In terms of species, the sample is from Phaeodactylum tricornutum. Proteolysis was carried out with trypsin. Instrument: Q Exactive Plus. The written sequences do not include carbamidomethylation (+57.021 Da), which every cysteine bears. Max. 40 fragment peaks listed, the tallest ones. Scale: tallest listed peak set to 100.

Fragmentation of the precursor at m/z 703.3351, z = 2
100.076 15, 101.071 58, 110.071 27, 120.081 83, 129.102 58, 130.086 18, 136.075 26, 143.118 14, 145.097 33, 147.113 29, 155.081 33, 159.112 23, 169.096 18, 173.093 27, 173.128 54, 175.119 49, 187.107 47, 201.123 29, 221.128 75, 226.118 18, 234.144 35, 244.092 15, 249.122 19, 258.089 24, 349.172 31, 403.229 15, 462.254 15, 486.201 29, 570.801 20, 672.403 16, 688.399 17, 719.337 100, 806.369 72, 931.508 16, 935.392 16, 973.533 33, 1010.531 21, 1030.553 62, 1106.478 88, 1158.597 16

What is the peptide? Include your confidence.
VSIGNESPCIDSK
Est. probability: 99%

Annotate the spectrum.
y6	719.337
y10	1106.478
y7	806.369
y1-H2O	129.102
b2	187.107
y2	234.144
y3	349.172
internal PCID	486.201
y1	147.113
a2	159.112
b2-H2O	169.096
y1-NH3	130.086
y4	462.254

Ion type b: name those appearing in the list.
b2.

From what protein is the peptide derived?
phosphoribosylformylglycinamidine synthase (PHATRDRAFT_17772, B7FQE5), residues 978 to 990.

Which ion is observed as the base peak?
m/z 719.337 represents y6, namely the last 6 residues (PCIDSK), charge 1+.

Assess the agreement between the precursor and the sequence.
Taking 703.3350 as the calculated m/z, the error equals +0.1 ppm.